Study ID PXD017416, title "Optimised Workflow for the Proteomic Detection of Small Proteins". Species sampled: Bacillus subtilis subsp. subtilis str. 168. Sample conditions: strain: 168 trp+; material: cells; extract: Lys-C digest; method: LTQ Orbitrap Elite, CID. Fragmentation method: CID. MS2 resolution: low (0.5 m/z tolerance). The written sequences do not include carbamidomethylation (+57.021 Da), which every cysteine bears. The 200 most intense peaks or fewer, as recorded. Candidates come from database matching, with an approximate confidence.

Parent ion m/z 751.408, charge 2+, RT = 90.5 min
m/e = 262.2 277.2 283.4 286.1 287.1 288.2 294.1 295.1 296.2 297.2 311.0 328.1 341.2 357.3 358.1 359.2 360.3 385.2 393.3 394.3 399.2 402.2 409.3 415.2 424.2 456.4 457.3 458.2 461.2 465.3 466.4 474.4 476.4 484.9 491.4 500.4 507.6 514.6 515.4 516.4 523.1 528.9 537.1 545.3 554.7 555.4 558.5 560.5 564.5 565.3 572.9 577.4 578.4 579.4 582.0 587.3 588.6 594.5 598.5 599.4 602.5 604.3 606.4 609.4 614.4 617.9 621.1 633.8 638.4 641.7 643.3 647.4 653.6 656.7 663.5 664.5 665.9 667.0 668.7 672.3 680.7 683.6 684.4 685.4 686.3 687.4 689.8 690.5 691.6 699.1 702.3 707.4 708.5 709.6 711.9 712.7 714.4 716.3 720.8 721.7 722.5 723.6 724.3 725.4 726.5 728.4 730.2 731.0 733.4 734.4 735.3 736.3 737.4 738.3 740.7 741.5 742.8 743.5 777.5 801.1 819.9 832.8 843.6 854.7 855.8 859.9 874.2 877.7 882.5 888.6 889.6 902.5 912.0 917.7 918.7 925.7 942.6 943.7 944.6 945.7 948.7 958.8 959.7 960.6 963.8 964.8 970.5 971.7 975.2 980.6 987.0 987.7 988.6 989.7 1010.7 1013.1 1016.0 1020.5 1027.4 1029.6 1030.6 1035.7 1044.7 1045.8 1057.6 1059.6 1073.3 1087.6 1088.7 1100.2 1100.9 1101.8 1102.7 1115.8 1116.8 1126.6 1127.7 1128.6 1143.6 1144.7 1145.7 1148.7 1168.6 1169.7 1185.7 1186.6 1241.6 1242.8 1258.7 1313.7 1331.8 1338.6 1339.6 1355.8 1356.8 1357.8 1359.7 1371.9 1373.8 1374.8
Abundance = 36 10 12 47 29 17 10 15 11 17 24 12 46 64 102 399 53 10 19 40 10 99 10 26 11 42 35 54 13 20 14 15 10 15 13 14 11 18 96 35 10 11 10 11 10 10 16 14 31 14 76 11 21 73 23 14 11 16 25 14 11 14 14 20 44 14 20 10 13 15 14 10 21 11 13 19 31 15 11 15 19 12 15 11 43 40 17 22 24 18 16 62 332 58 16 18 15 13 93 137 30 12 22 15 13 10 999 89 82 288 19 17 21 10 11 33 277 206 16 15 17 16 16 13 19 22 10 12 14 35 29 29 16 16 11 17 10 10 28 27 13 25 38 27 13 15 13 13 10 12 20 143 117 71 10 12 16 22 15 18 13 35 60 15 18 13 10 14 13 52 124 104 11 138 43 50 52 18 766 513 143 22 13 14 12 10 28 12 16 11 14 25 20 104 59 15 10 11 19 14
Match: [Carbamyl]-SNIGVARFVGVPDK
Confidence in the match: 0.90
Modified residues: carbamylation on the N-terminus | Calculated monoisotopic mass: 1500.8049 Da | Explained intensity: 35% | Backbone bonds with an ion: 10 of 13 | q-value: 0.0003 | Taxon: Bacillus subtilis | Observed mass: 1500.801 Da
Annotation:
  262.2 y2
  358.1 b3
  359.2 y3
  360.3 y3+i
  415.2 b4
  458.2 y4
  515.4 y5
  516.4 y5+i
  614.4 y6
  724.3 b7-NH3
  741.5 b7
  888.6 b8
  987.7 b9
  988.6 y9
  989.7 y9+i
  1044.7 b10
  1045.8 b10+i
  1115.8 a11
  1127.7 y11-NH3
  1128.6 y11-NH3+i
  1143.6 b11
  1144.7 y11
  1145.7 y11+i
  1338.6 b13-NH3
  1339.6 b13-NH3+i
  1355.8 b13
  1356.8 b13+i